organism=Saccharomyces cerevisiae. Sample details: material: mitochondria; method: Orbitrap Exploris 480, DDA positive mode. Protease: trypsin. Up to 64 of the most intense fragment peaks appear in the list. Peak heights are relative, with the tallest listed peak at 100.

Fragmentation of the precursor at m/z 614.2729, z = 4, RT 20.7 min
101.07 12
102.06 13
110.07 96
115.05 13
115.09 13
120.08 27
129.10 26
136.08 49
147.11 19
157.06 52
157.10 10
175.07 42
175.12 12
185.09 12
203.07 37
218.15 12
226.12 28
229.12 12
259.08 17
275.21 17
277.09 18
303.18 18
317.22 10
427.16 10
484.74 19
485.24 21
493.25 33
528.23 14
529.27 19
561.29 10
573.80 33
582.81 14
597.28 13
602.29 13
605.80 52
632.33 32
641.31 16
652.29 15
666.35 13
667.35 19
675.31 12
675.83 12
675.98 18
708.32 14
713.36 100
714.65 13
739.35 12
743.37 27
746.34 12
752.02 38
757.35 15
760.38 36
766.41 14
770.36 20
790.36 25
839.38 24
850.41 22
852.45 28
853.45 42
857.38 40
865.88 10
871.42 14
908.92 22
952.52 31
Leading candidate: SDLDAHSDTYFNTHHPSPEQR
Confidence in the match: probable
Precursor mass error: -0.3 ppm | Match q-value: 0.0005 | Taxon: Saccharomyces cerevisiae
Interpreted peaks:
101.07  imm(Q)
102.06  imm(E)
110.07  imm(H)
120.08  imm(F)
136.08  imm(Y)
175.07  a2+
175.12  y1+
203.07  b2+
303.18  y2+
485.24  y8-H2O++
529.27  y4+
713.36  y6+
850.41  y7+